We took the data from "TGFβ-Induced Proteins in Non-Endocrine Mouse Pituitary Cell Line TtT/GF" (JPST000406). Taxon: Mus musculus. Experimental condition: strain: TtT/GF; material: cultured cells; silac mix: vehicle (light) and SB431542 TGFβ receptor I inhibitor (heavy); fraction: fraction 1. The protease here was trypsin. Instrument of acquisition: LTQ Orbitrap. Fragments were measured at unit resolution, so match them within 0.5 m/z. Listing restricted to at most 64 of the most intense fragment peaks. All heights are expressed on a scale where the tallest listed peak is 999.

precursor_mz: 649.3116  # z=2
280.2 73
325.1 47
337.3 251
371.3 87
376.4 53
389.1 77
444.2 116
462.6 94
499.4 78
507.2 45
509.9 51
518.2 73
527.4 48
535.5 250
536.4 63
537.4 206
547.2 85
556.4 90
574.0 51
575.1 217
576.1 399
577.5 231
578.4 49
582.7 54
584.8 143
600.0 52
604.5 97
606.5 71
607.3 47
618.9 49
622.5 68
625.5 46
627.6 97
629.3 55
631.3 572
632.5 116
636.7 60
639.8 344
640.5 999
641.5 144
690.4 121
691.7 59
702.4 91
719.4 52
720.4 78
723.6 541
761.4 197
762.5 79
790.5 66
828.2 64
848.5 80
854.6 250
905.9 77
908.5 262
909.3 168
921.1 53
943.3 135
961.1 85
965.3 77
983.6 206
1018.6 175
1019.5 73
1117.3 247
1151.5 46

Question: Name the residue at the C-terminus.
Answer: Arginine (R).

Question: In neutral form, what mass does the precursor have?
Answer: That works out to 1296.609 Da: (m/z − 1.00728) × 2.

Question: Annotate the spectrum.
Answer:
ion	m/z
y2 +VR(+6)	280.2
y3 +G	337.3
y5 +SL	537.4
y7 +AD	723.6
y8 +M	854.6
y9 +E	983.6
y10^2+ +Q	556.4
b4	444.2
b5 +M	575.1
b7 +AD	761.4
b8 +S	848.5
b10 +LG	1018.6
b6-17	629.3
b9-18	943.3
prec-18^2+	640.5
b7 iso1	762.5
b10 iso1	1019.5

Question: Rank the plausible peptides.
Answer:
  DAQEMADSLGVR(+6): 0.99

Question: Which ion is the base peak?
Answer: m/z 640.5 is due to prec-18^2+, that is, the whole peptide after loss of water.

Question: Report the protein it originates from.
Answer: Eukaryotic translation initiation factor 5B (Eif5b, Q05D44), residues 1040 to 1051.

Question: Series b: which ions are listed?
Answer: b4, b5, b7, b8 and b10.